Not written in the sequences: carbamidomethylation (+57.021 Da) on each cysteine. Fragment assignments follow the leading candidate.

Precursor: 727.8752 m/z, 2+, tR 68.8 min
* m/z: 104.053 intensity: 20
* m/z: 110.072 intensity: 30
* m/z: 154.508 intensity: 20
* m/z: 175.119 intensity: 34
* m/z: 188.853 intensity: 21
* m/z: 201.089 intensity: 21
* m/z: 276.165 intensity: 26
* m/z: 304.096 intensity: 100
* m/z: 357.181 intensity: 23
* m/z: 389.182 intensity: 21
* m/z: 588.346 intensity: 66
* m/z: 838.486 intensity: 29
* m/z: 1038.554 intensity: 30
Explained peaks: M immonium at 104.053, H immonium at 110.072, y1 at 175.119, internal AE at 201.089, y2 at 276.165, b3 at 304.096, y5 at 588.346, y7 at 838.486, y9 at 1038.554
Top candidate: MGDIAEHIAQLTR [very high]
Chemical formula: C61H103N19O20S
Precursor error: +0.8 ppm
Bond coverage: 6 of 12
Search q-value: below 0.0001
Order taken from the database: M1-D3, A5-E6, H7-I8, A9-L11

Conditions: Species: Microbacterium sp. LEw-1055. Protease: trypsin. The measurements were made on Q Exactive HF.